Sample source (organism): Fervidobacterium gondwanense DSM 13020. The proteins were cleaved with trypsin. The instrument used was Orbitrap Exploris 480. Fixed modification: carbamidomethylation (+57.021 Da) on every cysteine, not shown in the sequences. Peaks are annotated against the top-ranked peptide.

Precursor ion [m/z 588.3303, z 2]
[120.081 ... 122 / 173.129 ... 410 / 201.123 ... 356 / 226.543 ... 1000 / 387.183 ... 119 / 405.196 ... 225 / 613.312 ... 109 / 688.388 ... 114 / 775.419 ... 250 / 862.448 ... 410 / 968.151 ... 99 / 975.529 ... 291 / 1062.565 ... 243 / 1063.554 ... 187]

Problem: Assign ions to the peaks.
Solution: 405.20 [y3], 688.39 [y6], 775.42 [y7], 862.45 [y8], 975.53 [y9], 1062.57 [y10], 201.12 [b2], 387.18 [y3-H2O], 173.13 [a2]

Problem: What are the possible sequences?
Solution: ISLSSGLIEEK
Reliability: very high
Also possible: none

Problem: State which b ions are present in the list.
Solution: b2.